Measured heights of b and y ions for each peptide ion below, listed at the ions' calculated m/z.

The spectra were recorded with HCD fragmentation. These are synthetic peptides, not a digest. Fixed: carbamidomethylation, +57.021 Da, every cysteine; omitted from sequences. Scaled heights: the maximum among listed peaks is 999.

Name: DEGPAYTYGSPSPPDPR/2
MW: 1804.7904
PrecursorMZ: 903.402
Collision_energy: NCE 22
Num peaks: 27
175.119 10 y(1)
245.077 20 b(2)
272.172 999 y(2)
302.098 30 b(3)
399.151 20 b(4)
470.188 160 b(5)
484.251 40 y(4)
581.304 430 y(5)
633.251 330 b(6)
668.336 30 y(6)
668.812 20 y(12)^2+
734.299 180 b(7)
752.857 320 y(14)^2+
765.389 609 y(7)
781.368 450 y(15)^2+
852.421 160 y(8)
897.362 140 b(8)
909.442 460 y(9)
954.384 70 b(9)
1041.416 210 b(10)
1072.506 320 y(10)
1138.469 10 b(11)
1173.553 480 y(11)
1225.501 130 b(12)
1336.617 100 y(12)
1407.654 10 y(13)
1534.633 50 b(15)

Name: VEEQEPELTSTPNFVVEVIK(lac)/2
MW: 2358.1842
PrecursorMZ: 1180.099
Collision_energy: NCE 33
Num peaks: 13
229.118 797 b(2)
358.161 292 b(3)
486.219 596 b(4)
560.329 523 y(4)
615.262 380 b(5)
659.397 259 y(5)
712.315 285 b(6)
758.466 205 y(6)
1116.630 999 y(9)
1217.678 240 y(10)
1304.710 469 y(11)
1405.757 355 y(12)
1744.937 715 y(15)

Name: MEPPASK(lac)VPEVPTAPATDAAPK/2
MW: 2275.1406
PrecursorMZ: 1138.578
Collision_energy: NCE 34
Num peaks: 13
147.113 66 y(1)
244.166 389 y(2)
261.090 79 b(2)
315.203 76 y(3)
386.240 67 y(4)
770.404 336 y(8)
813.381 105 b(7)
841.441 104 y(9)
912.450 249 b(8)
1008.536 307 y(20)^2+
1039.542 621 y(11)
1364.706 999 y(14)
1463.774 102 y(15)

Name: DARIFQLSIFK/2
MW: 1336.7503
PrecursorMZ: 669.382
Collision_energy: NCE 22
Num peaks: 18
147.113 90 y(1)
294.181 230 y(2)
343.172 10 b(3)
407.265 30 y(3)
466.253 30 b(8)^2+
494.297 40 y(4)
522.795 20 b(9)^2+
576.350 20 y(9)^2+
596.330 20 b(10)^2+
607.381 20 y(5)
611.869 999 y(10)^2+
731.383 20 b(6)
844.468 30 b(7)
882.508 20 y(7)
931.500 40 b(8)
995.592 20 y(8)
1044.584 160 b(9)
1191.652 100 b(10)

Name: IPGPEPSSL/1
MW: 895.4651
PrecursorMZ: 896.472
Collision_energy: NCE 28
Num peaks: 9
211.144 40 b(2)
403.219 380 y(4)
494.261 320 b(5)
532.261 10 y(5)
629.314 120 y(6)
678.346 70 b(7)
686.336 210 y(7)
765.378 90 b(8)
783.388 999 y(8)

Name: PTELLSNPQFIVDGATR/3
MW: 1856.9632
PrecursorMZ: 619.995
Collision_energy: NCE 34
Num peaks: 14
175.119 810 y(1)
199.108 772 b(2)
328.150 243 b(3)
404.225 799 y(4)
441.234 393 b(4)
519.252 557 y(5)
554.318 198 b(5)
618.321 992 y(6)
641.350 107 b(6)
731.405 677 y(7)
755.393 414 b(7)
878.473 999 y(8)
980.505 126 b(9)
1006.532 96 y(9)

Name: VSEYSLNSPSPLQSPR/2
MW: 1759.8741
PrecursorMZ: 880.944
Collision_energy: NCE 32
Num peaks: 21
175.119 60 y(1)
187.108 80 b(2)
272.172 170 y(2)
316.150 130 b(3)
359.204 250 y(3)
441.246 10 y(8)^2+
479.214 50 b(4)
487.262 90 y(4)
566.246 30 b(5)
600.346 10 y(5)
679.330 30 b(6)
697.399 200 y(6)
784.431 70 y(7)
793.373 20 b(7)
880.405 30 b(8)
881.484 999 y(8)
968.516 460 y(9)
1082.559 500 y(10)
1195.643 170 y(11)
1282.675 210 y(12)
1445.738 40 y(13)